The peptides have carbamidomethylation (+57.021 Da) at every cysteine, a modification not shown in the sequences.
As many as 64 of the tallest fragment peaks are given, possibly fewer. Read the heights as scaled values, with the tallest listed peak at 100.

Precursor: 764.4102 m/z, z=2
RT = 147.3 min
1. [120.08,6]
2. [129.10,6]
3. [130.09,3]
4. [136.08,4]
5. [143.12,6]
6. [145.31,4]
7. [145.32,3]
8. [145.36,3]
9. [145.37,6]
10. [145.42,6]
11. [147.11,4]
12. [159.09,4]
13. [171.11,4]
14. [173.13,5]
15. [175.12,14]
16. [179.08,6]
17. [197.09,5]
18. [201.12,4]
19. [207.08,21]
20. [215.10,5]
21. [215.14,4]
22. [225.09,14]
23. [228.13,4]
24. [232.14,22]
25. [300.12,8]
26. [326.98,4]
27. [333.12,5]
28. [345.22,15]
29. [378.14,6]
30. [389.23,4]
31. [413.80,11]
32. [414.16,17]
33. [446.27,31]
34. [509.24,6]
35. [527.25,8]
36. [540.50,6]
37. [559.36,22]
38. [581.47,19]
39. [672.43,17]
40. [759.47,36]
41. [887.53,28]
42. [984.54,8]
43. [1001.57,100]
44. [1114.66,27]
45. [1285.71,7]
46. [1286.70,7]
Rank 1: [Acetyl]-EAGNINQSLLTLGR - 80%
Precursor neutral mass: 1526.806 Da
Fragment ions: 175.12 [y1 +R], 232.14 [y2 +G], 345.22 [y3 +L], 446.27 [y4 +T], 559.36 [y5 +L], 672.43 [y6 +L], 759.47 [y7 +S], 887.53 [y8 +Q], 1001.57 [y9 +N], 1114.66 [y10 +I], 1285.71 [y12 +GN], 300.12 [b3 +[Acetyl]-EAG], 414.16 [b4 +N], 527.25 [b5 +I], 984.54 [y9-NH3], 225.09 [b2-H2O], 509.24 [b5-H2O], 215.10 [a2], 143.12 [int LG-CO], 171.11 [int LG], 173.13 [int SL-CO], 201.12 [int SL], 215.14 [int LT], 228.13 [int NI]

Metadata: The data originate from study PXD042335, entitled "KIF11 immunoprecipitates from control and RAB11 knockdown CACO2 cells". Biological source: Homo sapiens. The sample: strain: Caco2; material: cell lysate immunoprecipitate; genotype: control; treatment: anti-KIF11 immunoprecipitation. Digestion of the proteins employed trypsin. Instrument used: Q Exactive HF. Fragmentation used: HCD.